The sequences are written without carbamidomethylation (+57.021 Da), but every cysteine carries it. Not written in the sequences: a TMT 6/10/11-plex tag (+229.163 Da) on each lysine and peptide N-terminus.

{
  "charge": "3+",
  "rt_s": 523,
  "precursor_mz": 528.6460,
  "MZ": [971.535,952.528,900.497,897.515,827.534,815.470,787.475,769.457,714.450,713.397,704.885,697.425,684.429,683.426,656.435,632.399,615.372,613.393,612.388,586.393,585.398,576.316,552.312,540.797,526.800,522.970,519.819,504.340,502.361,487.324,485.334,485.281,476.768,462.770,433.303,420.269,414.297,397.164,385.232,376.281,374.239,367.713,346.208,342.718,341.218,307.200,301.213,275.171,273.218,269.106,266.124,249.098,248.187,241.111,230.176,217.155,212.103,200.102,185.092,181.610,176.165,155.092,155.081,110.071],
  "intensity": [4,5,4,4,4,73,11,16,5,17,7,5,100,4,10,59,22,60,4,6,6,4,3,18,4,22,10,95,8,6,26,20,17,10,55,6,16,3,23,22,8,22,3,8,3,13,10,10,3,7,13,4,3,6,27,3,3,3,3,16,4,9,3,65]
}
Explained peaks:
| m/z | ion |
|---|---|
| 376.281 | y1 +K |
| 433.303 | y2 +G |
| 217.155 | y2²⁺ |
| 504.340 | y3 +A |
| 632.399 | y4 +Q |
| 769.457 | y5 +H |
| 385.232 | y5²⁺ |
| 900.497 | y6 +M |
| 971.535 | y7 +A |
| 301.213 | b1 +A |
| 414.297 | b2 +L |
| 485.334 | b3 +A |
| 613.393 | b4 +Q |
| 684.429 | b5 +A |
| 815.470 | b6 +M |
| 952.528 | b7 +H |
| 476.768 | b7²⁺ |
| 540.797 | b8²⁺ +Q |
| 576.316 | b9²⁺ +A |
| 615.372 | y4-NH3 |
| 273.218 | a1 |
| 585.398 | a4 |
| 656.435 | a5 |
| 787.475 | a6 |
| 522.970 | prec-NH3³⁺ |
| 200.102 | internal AQ |
| 241.111 | internal MH-CO |
| 266.124 | internal HQ |
| 269.106 | internal MH |
| 110.071 | H immonium |
Peptide: ALAQAMHQAGK [almost certain, 99%]
Formula: C63[13C]8H120N18[15N]2O18S
Precursor mass error: +9.0 ppm
Measured neutral mass: 1582.916 Da
Order not shown by the fragments: none

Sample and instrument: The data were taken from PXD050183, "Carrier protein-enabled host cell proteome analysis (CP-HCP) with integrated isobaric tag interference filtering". This one is from Escherichia coli. Conditions of this sample: strain: DH5-alpha; material: cell lysate digest; medium: LB broth. Enzyme used for proteolysis: trypsin. Instrument = Orbitrap Fusion; fragmentation = HCD.